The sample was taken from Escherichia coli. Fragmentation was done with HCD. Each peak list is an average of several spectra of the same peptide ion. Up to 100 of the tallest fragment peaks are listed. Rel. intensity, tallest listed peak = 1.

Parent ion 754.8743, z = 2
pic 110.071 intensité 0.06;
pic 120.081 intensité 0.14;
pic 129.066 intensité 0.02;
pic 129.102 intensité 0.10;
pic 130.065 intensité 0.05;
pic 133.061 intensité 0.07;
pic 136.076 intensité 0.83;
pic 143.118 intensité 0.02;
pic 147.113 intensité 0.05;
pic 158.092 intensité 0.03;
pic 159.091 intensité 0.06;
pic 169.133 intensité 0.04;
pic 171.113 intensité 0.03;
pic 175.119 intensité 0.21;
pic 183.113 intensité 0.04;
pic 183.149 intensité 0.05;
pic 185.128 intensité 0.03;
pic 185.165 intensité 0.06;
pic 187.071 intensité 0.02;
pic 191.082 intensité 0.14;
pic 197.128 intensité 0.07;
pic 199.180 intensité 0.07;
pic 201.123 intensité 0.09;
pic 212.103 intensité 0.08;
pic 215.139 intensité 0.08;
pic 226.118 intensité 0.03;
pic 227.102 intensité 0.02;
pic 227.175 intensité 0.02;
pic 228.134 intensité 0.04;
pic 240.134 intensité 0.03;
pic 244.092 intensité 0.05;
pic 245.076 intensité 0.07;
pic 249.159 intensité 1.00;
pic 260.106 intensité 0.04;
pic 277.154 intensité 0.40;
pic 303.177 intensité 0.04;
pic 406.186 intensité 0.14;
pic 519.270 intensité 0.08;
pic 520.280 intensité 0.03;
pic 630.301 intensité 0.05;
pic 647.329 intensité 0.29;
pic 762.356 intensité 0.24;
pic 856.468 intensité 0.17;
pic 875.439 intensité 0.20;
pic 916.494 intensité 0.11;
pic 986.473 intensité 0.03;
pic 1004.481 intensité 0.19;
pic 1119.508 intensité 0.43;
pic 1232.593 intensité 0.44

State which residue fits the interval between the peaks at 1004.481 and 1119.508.
Delta = 115.027; match: aspartate (D) (residue mass 115.027).

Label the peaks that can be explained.
imm Y (136.076), y1-17 (158.092), y1 (175.119), int II-28 (199.180), int II (227.175), int DQ (244.092), int DE (245.076), a2 (249.159), b2 (277.154), y2 (303.177), y3 (406.186), y4 (519.270), y4+i (520.280), y5-17 (630.301), y5 (647.329), y6 (762.356), y7 (875.439), y8-18 (986.473), y8 (1004.481), y9 (1119.508), y10 (1232.593)

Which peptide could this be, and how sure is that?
{"YIIDELDQICQR": "confident, 99%"}

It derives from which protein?
UPF0325 protein YaeH (yaeH, P62768), residues 78 to 89.

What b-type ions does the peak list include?
b2.

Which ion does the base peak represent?
mz=249.159; ion=a2; description=the first 2 residues (YI), charge 1+, minus CO

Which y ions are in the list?
y1, y2, y3, y4, y5, y6, y7, y8, y9 and y10.